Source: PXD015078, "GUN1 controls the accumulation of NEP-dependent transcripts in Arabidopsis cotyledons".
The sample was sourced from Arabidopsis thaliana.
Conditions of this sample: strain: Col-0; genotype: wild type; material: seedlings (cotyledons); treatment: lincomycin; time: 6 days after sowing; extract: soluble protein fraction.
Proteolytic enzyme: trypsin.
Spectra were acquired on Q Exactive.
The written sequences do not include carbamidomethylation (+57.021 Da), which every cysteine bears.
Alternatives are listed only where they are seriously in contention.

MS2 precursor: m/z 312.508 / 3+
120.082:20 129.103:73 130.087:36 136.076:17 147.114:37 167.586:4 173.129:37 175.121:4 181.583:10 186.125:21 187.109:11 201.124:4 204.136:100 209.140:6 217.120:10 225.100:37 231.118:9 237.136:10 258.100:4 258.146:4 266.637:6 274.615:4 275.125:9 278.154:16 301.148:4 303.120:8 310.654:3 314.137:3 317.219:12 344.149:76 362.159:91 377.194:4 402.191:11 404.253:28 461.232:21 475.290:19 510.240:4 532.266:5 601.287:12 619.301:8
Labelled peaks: 204.136 [y2] | 362.159 [b3] | 344.149 [b3-H2O] | 129.103 [y1-H2O] | 225.100 [b2] | 173.129 [SI-CO internal] | 147.114 [y1] | 130.087 [y1-NH3] | 404.253 [y4] | 186.125 [y2-H2O] | 461.232 [b4] | 475.290 [y5] | 317.219 [y3] | 601.287 [b6-H2O] | 187.109 [y2-NH3] | 181.583 [b3²⁺] | 237.136 [HV internal] | 231.118 [b4²⁺] | 275.125 [HH internal] | 619.301 [b6] | 209.140 [HV-CO internal] | 266.637 [b5²⁺] | 532.266 [b5] | 201.124 [SI internal] | 301.148 [b6-H2O²⁺] | 258.146 [VAS internal]
Proposed peptides: {"SHHVASIGK": 0.99}
Mods: none
Share of listed intensity explained: 86%
Backbone bonds with an ion: 7 of 8
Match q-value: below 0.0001
Neutral mass: 934.502 Da
Order not shown by the fragments: S1-H2